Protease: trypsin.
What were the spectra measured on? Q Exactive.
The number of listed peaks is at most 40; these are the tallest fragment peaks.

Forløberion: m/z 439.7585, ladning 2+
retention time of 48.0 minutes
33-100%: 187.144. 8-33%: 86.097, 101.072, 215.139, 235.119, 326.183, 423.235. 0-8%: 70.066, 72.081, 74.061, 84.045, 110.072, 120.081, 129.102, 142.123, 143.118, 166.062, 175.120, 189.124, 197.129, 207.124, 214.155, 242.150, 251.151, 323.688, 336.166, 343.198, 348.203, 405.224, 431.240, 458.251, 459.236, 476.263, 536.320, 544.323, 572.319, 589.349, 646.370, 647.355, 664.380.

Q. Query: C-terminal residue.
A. That is glycine (G).

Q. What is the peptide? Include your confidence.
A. TLQLPHLG (secure, 99%)

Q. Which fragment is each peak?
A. 189.124: y2+ | 326.183: y3+ | 423.235: y4+ | 536.320: y5+ | 664.380: y6+ | 215.139: b2+ | 343.198: b3+ | 405.224: y4-H2O+ | 647.355: y6-NH3+ | 197.129: b2-H2O+ | 74.061: a1+ | 187.144: a2+ | 207.124: PH-CO internal | 214.155: LQ-CO internal | 235.119: PH internal | 242.150: LQ internal | 251.151: HL internal | 348.203: LPH internal | 476.263: QLPH internal | 70.066: P immonium | 84.045: Q-NH3 immonium | 86.097: L/I immonium | 101.072: Q immonium | 110.072: H immonium

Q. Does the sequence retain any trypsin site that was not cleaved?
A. There are none.